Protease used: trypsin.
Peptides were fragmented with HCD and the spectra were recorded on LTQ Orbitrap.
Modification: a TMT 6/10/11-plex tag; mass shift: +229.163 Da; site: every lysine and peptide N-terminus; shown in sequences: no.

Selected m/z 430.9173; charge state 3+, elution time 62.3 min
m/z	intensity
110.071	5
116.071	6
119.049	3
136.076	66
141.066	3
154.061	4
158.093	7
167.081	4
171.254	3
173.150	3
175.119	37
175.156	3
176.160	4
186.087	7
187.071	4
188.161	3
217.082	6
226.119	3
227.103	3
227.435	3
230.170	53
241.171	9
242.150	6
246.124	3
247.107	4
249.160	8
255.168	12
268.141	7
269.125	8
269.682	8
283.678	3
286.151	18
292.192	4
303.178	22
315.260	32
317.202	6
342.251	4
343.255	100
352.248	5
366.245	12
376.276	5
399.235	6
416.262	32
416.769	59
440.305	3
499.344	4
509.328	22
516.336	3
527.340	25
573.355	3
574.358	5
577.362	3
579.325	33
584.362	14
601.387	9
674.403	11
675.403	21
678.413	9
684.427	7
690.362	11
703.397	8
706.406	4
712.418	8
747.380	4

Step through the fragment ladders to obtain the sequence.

With m/z 430.9173 and charge 3+, the precursor has a neutral mass of 1289.730 Da.

y ions read from the C-terminal end; the starting point is water plus a proton (19.018):
y1 175.119: +156.101 = R
y2 303.178: +128.059 = Q
y3 416.262: +113.084 = L/I
y4 579.325: +163.063 = Y
Spacing between the final y ion and MH+: 711.41 = an unassigned stretch

b series, read from the N-terminus, beginning at a proton (1.007):
b1 343.255: +342.248 = L/I with the terminal +229.16
b2 440.305: +97.050 = P
b3 527.340: +87.035 = S
b4 584.362: +57.022 = G
b5 712.418: +128.056 = Q

The spectrum matches LPSGQYLQR, whose calculated mass is 1289.729 Da. These steps cannot tell L from I.

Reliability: firm, 99%
Labelled peaks:
175.119: y1
303.178: y2
416.262: y3
579.325: y4
343.255: b1
440.305: b2
527.340: b3
584.362: b4
712.418: b5
158.093: y1-NH3
286.151: y2-NH3
399.235: y3-NH3
690.362: y5-NH3
747.380: y6-NH3
509.328: b3-H2O
315.260: a1
499.344: a3
684.427: a5
186.087: internal GQ
242.150: internal LQ
136.076: imm(Y)
230.170: cleaved tag